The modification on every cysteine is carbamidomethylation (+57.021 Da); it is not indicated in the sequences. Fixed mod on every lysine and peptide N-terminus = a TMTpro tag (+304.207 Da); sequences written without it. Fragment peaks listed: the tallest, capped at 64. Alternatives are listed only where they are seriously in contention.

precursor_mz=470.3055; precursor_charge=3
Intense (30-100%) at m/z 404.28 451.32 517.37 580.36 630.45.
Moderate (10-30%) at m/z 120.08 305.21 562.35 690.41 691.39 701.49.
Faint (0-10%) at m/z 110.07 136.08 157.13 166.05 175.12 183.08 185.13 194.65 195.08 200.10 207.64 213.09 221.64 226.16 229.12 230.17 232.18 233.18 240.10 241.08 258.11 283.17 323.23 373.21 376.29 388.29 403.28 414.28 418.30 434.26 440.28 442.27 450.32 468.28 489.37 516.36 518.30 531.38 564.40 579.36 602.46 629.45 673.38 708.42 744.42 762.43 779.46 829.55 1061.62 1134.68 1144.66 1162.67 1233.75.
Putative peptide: VLIAQEK
ID confidence: very strong
Molecular formula: C52[13C]14H115N11[15N]4O17 | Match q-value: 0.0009 | Species: Rattus norvegicus | Observed mass: 1407.895 Da
Explained peaks:
| m/z | ion |
|---|---|
| 157.13 | int IA-CO |
| 185.13 | int IA |
| 200.10 | int AQ |
| 226.16 | y1 2+ |
| 240.10 | int QE-H2O |
| 258.11 | int QE |
| 305.21 | cleaved tag |
| 376.29 | a1 |
| 404.28 | b1 |
| 451.32 | y1 |
| 489.37 | a2 |
| 517.37 | b2 |
| 562.35 | y2-H2O |
| 580.36 | y2 |
| 602.46 | a3 |
| 630.45 | b3 |
| 690.41 | y3-H2O |
| 691.39 | y3-NH3 |
| 701.49 | b4 |
| 708.42 | y3 |
| 762.43 | y4-NH3 |
| 779.46 | y4 |
| 829.55 | b5 |

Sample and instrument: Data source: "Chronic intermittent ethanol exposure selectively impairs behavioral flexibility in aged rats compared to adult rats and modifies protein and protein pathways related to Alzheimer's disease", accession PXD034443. Species of origin: Rattus norvegicus. Recorded for this sample: material: hippocampus; time: young adult (8 weeks old at start); tmt mix: ethanol gavage and water gavage rats; fraction: 12. Cleavage enzyme: trypsin. The instrument was Q Exactive HF.